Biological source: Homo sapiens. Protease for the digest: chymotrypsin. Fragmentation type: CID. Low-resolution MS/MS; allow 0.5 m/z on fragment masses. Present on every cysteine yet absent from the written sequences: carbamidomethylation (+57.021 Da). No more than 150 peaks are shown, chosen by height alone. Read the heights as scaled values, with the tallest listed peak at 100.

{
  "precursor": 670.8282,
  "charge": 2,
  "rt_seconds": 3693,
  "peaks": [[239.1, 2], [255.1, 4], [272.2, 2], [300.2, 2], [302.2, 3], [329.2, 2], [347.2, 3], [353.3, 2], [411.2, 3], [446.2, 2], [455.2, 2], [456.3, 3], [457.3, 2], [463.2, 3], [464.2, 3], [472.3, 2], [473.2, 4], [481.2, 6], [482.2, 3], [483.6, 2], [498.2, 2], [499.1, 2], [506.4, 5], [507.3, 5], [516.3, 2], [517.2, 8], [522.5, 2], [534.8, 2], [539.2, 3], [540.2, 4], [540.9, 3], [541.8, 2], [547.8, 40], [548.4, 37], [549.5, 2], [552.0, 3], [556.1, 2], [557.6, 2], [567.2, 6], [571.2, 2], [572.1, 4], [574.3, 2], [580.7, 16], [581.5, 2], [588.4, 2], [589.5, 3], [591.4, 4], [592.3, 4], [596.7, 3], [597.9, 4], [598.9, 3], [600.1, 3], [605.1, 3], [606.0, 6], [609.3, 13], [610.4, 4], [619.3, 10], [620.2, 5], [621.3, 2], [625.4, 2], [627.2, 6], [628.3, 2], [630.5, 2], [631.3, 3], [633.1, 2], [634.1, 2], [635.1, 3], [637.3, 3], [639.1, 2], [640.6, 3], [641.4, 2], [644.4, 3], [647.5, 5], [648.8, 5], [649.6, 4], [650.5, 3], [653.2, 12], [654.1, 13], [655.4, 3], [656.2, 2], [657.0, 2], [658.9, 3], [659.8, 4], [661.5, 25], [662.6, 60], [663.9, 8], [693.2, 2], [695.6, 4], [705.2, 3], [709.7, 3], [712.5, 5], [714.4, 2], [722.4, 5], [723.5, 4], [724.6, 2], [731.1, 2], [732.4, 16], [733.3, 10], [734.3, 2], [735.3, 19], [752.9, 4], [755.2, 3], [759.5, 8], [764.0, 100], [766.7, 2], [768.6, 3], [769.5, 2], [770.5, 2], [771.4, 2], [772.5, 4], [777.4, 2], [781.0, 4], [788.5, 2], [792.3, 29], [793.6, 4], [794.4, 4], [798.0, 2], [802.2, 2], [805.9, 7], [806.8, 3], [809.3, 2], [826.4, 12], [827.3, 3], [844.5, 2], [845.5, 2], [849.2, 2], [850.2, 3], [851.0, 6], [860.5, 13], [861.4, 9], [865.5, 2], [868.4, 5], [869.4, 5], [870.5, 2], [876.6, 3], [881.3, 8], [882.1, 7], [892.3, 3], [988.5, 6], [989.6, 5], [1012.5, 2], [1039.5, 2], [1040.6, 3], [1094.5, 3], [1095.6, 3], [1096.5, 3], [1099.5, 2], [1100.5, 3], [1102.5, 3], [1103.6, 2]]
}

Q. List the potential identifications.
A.
1. IKDDFLQQNGY	secure

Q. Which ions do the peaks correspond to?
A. 239.1 y(2), 481.2 y(4), 609.3 y(5), 722.4 y(6), 869.4 y(7), 1099.5 y(9), 472.3 b(4), 619.3 b(5), 732.4 b(6), 860.5 b(7), 988.5 b(8), 1102.5 b(9), 463.2 y(4)-H2O, 592.3 y(5)-NH3, 714.4 b(6)-H2O, 610.4 y(5) isotope, 620.2 b(5) isotope, 870.5 y(7) isotope, 1103.6 b(9) isotope

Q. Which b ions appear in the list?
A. b4, b5, b6, b7, b8 and b9.

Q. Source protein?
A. V-type proton ATPase catalytic subunit A (ATP6V1A, P38606), residues 515 to 525.

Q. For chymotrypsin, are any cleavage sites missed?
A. The number of missed sites is 2: after F5 and L6.

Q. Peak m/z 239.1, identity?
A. m/z 239.1, ion y(2), the last 2 residues (GY), charge 1+.